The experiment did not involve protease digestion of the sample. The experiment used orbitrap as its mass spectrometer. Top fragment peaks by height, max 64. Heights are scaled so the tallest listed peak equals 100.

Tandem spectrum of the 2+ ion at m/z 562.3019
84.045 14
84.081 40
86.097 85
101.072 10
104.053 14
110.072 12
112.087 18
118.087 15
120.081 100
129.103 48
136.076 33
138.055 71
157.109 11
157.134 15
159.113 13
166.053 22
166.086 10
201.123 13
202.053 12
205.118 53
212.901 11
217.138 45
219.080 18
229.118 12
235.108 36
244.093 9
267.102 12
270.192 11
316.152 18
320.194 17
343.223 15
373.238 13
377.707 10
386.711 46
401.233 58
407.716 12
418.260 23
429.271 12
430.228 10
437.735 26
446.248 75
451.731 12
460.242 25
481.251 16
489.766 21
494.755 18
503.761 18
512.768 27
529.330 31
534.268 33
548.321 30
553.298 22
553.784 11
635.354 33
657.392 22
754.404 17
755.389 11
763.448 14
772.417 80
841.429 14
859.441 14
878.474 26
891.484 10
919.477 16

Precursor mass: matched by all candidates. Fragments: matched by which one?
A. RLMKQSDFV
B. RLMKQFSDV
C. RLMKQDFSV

The answer is C. Match counts for b and y ions: 8 for A, 8 for B and 11 for C.

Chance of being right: 99%
Peak assignments: 120.081: imm(F); 86.097: imm(L/I); 772.417: b6; 401.233: b3; 205.118: y2; 386.711: b6++; 84.081: imm(K-NH3); 235.108: internal FS; 529.330: b4; 460.242: b7++; 657.392: b5; 553.298: prec-H2O++; 494.755: b8-H2O++; 112.087: imm(R-NH3); 503.761: b8++; 754.404: b6-H2O; 320.194: b5-H2O++; 919.477: b7; 118.087: y1; 84.045: imm(Q-NH3); 104.053: imm(M); 373.238: a3; 451.731: b7-NH3++; 755.389: b6-NH3; 553.784: prec-NH3++; 270.192: b2; 377.707: b6-H2O++; 891.484: a7; 101.072: imm(Q); 244.093: internal QD